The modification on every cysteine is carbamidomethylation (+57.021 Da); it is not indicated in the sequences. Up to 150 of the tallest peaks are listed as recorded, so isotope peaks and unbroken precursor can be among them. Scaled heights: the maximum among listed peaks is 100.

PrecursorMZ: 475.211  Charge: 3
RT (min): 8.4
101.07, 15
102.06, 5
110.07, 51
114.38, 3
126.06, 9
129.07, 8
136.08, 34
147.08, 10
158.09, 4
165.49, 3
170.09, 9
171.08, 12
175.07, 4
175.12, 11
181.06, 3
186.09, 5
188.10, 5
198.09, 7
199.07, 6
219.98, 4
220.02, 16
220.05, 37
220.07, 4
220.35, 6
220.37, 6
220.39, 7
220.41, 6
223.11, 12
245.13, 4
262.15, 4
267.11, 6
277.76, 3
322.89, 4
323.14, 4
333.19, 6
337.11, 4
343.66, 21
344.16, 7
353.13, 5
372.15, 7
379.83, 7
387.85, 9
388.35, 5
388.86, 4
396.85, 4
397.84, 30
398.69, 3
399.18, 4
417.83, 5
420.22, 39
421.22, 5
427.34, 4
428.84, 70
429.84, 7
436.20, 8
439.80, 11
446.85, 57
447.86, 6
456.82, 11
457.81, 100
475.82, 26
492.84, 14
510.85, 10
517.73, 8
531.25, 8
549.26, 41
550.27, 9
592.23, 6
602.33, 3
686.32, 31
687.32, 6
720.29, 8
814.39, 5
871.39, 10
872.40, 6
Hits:
- QSSSYGQHESASR - almost certain
PTMs: none
Molecular formula: C56H86N20O24
Calculated monoisotopic mass: 1422.6124 Da
Backbone bonds with an ion: 9 of 12
Neutral mass: 1422.611 Da
Ions assigned: a1 (101.07); E immonium (102.06); H immonium (110.07); Y immonium (136.08); y1-NH3 (158.09); y1 (175.12); a2 (188.10); b2-H2O (198.09); b2-NH3 (199.07); y2-NH3 (245.13); y2 (262.15); int(GQH) (323.14); y3 (333.19); y6(2+) (343.66); y6(2+) 13C (344.16); b4-H2O (372.15); y7-H2O(2+) (398.69); y7-NH3(2+) (399.18); y4 (420.22); y4 13C (421.22); y8(2+) (436.20); y9(2+) (517.73); y5-H2O (531.25); y5 (549.26); y5 13C (550.27); b6-H2O (592.23); y6 (686.32); y6 13C (687.32); b7-H2O (720.29); y7 (814.39); y8 (871.39); y8 13C (872.40)

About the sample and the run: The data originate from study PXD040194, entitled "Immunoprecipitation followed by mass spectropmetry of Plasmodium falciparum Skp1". This one is from Plasmodium falciparum 3D7. The peptides result from digestion with trypsin. Mass spectrometer Q Exactive HF, fragmentation HCD.